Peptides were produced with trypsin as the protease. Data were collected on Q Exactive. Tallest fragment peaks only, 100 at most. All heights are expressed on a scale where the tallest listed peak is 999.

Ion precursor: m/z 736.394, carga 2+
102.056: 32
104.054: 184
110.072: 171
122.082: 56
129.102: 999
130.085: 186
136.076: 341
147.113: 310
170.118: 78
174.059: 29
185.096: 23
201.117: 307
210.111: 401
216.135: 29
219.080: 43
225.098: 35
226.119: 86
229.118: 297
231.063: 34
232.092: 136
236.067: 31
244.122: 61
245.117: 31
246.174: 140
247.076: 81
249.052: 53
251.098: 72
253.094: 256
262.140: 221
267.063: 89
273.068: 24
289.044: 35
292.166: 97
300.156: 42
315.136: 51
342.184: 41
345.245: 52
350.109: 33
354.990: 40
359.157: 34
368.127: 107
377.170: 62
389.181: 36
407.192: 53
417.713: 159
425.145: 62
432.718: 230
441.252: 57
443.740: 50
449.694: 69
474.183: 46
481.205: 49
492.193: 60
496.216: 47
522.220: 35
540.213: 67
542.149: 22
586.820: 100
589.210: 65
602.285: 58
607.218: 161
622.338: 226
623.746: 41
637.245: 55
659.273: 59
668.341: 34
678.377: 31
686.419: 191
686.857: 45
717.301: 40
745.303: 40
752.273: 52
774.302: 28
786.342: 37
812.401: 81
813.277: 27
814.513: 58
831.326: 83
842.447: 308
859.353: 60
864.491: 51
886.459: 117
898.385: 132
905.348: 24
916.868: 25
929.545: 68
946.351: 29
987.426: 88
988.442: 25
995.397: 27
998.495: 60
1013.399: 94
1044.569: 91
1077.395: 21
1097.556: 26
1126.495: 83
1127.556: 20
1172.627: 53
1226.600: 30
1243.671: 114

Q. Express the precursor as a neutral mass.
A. Taking the proton mass 1.00728 off the m/z and then multiplying by 2 gives 1470.773 Da.

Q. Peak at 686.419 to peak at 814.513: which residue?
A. Gap of 128.094 observed, consistent with residue mass 128.095 for lysine (K).

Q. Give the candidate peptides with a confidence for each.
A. VEAGADDKPMIVVK (confidence 99%)

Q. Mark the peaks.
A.
ion	m/z
y1	147.113
y3	345.245
y6	686.419
y7	814.513
y8	929.545
y9	1044.569
y11	1172.627
y11++	586.820
y12	1243.671
y12++	622.338
y13++	686.857
b2	229.118
b3	300.156
b11	1127.556
b12	1226.600
y1-H2O	129.102
y1-NH3	130.085
PMI internal	342.184
DDK internal	359.157
PMIV internal	441.252
immonium M	104.054

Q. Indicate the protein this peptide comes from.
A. Chromosome undetermined scaffold_33, whole genome shotgun sequence (Hsp70Pt01, Q3SD87), residues 94 to 107.

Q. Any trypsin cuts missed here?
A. The peptide contains none.

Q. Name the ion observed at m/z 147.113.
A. m/z 147.113: y1, the last residue (K), charge 1+.